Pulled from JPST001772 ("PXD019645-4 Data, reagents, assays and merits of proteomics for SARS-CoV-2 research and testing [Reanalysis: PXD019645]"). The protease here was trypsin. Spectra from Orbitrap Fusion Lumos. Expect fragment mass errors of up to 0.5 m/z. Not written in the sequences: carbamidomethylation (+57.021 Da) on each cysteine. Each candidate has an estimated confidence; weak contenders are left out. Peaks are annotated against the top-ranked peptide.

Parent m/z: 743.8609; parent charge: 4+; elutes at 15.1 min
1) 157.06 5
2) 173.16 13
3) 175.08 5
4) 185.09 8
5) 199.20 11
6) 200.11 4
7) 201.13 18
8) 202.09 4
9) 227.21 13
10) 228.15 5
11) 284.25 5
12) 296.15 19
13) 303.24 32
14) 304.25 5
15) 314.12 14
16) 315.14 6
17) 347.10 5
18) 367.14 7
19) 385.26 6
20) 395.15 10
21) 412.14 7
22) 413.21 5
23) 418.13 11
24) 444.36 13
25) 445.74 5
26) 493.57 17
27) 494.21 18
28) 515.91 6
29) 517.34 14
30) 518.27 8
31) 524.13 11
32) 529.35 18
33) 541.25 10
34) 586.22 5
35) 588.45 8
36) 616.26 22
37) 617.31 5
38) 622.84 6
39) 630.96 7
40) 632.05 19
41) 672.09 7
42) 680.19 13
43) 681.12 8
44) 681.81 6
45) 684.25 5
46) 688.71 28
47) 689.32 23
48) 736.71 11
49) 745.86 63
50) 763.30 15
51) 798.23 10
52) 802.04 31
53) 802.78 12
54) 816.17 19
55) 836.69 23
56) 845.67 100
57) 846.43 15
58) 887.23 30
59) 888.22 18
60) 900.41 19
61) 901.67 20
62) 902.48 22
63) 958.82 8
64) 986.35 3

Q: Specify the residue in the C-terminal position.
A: K, that is, lysine.

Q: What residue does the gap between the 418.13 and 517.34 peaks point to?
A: Gap 99.21: valine (V), residue mass 99.07.

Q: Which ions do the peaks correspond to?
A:
- 303.24: y2
- 395.15: b4-NH3
- 412.14: b4
- 418.13: y3
- 517.34: y4
- 524.13: b5-NH3
- 541.25: b5
- 616.26: y5
- 617.31: y5 13C
- 688.71: y11++
- 745.86: y12++
- 763.30: y6
- 798.23: b7-H2O
- 802.04: y13++
- 816.17: b7
- 845.67: y14++
- 887.23: b8
- 888.22: b8 13C
- 900.41: y7
- 958.82: y16++
- 986.35: b9

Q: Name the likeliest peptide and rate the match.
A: QGPEECDAVALLSLINSCDHFVVDRK
Estimated confidence: firm
Runners-up: none found